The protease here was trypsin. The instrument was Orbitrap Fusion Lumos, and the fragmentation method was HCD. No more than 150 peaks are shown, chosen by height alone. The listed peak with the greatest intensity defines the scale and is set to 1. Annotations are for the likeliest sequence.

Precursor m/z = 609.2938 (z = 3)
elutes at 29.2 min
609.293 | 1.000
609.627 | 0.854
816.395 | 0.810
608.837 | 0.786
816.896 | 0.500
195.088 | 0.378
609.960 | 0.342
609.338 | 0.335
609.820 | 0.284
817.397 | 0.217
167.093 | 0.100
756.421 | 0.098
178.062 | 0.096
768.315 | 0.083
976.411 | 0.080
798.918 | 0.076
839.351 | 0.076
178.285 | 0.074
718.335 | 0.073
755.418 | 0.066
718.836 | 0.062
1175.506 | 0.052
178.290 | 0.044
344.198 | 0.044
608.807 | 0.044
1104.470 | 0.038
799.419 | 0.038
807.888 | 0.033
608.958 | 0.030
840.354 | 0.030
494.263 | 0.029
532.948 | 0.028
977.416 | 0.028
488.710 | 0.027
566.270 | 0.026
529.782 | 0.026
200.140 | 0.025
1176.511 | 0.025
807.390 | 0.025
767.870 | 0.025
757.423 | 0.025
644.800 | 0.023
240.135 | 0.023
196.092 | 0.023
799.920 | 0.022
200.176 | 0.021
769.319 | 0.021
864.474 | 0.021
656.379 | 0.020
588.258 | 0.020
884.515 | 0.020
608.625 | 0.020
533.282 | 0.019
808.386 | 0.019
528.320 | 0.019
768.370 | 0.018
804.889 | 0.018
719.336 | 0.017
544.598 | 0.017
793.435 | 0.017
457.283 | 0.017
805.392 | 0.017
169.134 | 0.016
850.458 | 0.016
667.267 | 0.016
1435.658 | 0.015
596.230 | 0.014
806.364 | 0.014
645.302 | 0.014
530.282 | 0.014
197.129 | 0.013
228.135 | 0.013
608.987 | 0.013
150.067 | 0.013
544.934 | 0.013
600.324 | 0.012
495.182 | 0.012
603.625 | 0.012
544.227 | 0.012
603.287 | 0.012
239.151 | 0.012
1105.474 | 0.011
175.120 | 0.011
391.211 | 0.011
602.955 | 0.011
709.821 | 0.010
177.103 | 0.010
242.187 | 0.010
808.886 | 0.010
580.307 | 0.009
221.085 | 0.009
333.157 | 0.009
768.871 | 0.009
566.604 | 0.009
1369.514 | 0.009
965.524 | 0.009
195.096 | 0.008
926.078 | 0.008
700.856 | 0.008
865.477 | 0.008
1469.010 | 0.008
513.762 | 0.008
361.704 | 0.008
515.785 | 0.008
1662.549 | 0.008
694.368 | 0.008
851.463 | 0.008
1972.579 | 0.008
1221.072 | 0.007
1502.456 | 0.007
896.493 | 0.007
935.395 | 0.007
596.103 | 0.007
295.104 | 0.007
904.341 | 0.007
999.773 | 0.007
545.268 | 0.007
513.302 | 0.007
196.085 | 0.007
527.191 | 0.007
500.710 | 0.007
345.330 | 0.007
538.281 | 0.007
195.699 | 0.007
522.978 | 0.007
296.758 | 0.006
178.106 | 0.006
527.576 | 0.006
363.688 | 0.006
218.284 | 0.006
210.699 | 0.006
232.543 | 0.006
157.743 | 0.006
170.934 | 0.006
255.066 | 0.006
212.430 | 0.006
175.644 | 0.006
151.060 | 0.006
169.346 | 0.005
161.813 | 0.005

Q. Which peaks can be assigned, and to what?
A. a2 at 167.093; internal PV-CO at 169.134; y1 at 175.120; b2 at 195.088; internal PV at 197.129; internal PVF at 344.198; b7 2+ at 361.704; b4 at 391.211; internal PVFI at 457.283; y8 2+ at 488.710; b9 2+ at 494.263; y3 at 495.182; internal PVFIA at 528.320; b10 2+ at 529.782; b10 2+ isotope at 530.282; b5 at 538.281; y9-NH3 2+ at 544.227; y14 3+ at 544.598; y14 3+ isotope at 544.934; y14 3+ 2nd isotope at 545.268; b11 2+ at 580.307; y10 2+ at 588.258; y4 at 596.230; precursor 3+ at 609.293; precursor 3+ isotope at 609.627; precursor 3+ 2nd isotope at 609.960; y11 2+ at 644.800; y11 2+ isotope at 645.302; internal PVFIAQ at 656.379; y5 at 667.267; y12-NH3 2+ at 709.821; y12 2+ at 718.335; y12 2+ isotope at 718.836; y12 2+ 2nd isotope at 719.336; y13 2+ at 767.870; y6 at 768.315; y13 2+ isotope at 768.370; y13 2+ 2nd isotope at 768.871; y6 isotope at 769.319; y14-H2O 2+ at 807.390; y14-NH3 2+ at 807.888; y14-NH3 2+ isotope at 808.386; y14-NH3 2+ 2nd isotope at 808.886; y14 2+ at 816.395; y14 2+ isotope at 816.896; y14 2+ 2nd isotope at 817.397; y7 at 839.351; y7 isotope at 840.354; b8 at 850.458; b8 isotope at 851.463; y8 at 976.411; y8 isotope at 977.416; y9 at 1104.470; y9 isotope at 1105.474; y10 at 1175.506; y10 isotope at 1176.511; y12 at 1435.658

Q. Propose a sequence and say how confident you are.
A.
- GHPVFIAQHATATC[+57.0215]C[+57.0215]R (prob. 99%)